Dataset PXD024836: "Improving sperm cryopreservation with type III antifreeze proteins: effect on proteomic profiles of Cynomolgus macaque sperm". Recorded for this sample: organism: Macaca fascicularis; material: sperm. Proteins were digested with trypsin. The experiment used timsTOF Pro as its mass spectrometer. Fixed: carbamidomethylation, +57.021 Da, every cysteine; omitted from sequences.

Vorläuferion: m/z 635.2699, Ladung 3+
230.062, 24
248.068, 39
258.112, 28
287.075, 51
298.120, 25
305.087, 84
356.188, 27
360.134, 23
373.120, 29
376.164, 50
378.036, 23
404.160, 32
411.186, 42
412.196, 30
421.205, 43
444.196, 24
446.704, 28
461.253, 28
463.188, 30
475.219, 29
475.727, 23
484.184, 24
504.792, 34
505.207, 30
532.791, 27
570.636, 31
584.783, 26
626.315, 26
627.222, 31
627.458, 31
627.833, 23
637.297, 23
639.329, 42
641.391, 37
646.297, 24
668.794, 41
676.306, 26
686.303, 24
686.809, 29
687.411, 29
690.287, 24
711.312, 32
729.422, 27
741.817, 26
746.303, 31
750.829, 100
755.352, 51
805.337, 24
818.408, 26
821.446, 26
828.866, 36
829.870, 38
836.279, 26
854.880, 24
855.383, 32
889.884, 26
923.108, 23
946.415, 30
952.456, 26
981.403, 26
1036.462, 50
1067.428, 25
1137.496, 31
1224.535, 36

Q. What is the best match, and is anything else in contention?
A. CSGVEFSTSGHAYTDTGK
Probability correct: 0.99

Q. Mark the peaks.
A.
mz,ion
750.829,y14++
305.087,b3
755.352,y7
287.075,b3-H2O
376.164,a4
1036.462,y10
248.068,b2
1224.535,y12
828.866,y16++
404.160,b4
1137.496,y11
475.219,y9++
686.809,y13++ isotope
446.704,y8++
741.817,y14-H2O++
230.062,b2-H2O
686.303,y13++

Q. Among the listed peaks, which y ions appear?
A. y7, y8, y9, y10, y11, y12, y13, y14 and y16.

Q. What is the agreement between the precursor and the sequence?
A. Calculation gives m/z 635.2757, hence an error of -9.2 ppm.